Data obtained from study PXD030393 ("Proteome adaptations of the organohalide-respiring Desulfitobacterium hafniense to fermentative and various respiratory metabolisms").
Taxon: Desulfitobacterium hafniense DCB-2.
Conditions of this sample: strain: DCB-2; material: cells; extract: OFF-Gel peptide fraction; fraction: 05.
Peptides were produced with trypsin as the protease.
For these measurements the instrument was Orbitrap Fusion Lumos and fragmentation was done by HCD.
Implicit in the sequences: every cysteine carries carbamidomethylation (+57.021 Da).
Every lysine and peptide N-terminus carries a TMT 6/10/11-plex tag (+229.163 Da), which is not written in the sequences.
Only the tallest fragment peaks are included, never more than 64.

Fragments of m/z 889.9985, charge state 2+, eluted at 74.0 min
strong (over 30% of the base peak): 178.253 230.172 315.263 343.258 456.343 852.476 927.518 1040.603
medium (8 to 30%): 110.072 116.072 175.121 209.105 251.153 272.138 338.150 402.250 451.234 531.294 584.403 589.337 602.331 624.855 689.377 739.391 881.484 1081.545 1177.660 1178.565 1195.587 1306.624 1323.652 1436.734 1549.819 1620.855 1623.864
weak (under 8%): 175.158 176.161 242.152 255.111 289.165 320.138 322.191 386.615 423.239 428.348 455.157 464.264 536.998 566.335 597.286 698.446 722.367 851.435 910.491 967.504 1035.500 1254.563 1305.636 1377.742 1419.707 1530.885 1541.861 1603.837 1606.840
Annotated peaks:
y1 +R 175.121
y2 +N 289.165
y3 +I 402.250
y4 +E 531.294
y5 +A 602.331
y6 +H 739.391
y7 +I 852.476
y8 +D 967.504
y9 +N 1081.545
y10 +N 1195.587
y11 +Q 1323.652
y12 +L 1436.734
b1 +L 343.258
b2 +L 456.343
b3 +Q 584.403
b4 +N 698.446
b6 +ND 927.518
b7 +I 1040.603
b8 +H 1177.660
b8²⁺ 589.337
b9²⁺ +A 624.855
b10 +E 1377.742
b10²⁺ 689.377
y2-NH3 272.138
y6-NH3 722.367
y10-NH3 1178.565
y11-H2O 1305.636
y11-NH3 1306.624
y12-NH3 1419.707
b6-NH3 910.491
a1 315.263
a2 428.348
precursor-NH3²⁺ 881.484
HA internal 209.105
LQ internal 242.152
IH internal 251.153
HAE-H2O internal 320.138
IHA internal 322.191
HAE internal 338.150
IHAE internal 451.234
imm(H) 110.072
cleaved tag 230.172
Leading candidate: LLQNNDIHAEINR - 99%
Mods: only the fixed ones; Chemical formula: C73[13C]4H128N23[15N]O24; Mass error: +10.5 ppm; Backbone bonds with an ion: 12 of 12; Cleavage: one end was not made by the enzyme